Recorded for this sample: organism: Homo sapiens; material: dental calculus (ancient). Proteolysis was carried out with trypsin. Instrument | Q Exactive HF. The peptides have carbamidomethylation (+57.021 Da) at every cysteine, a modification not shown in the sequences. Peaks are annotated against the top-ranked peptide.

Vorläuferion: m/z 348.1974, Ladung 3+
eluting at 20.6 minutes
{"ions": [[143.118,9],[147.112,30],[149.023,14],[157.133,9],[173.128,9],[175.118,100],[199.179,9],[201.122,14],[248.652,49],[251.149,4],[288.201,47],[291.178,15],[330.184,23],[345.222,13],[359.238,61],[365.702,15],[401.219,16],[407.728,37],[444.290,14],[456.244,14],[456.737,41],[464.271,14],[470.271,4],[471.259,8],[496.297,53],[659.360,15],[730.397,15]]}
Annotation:
175.118,y1 +R
288.201,y2 +L
359.238,y3 +A
496.297,y4 +H
248.652,y4^2
659.360,y5 +Y
330.184,y5^2
730.397,y6 +A
365.702,y6^2
401.219,y7^2 +A
456.737,y8-NH3^2
Peptide: LQAAYHALR
Confidence in the match: 0.99
Elemental formula: C47H75N15O12; Calculated mass: 1041.5720 Da; Precursor mass error: -1.5 ppm; Explained intensity: 67%; Order not fixed by the main ion series: L1-Q2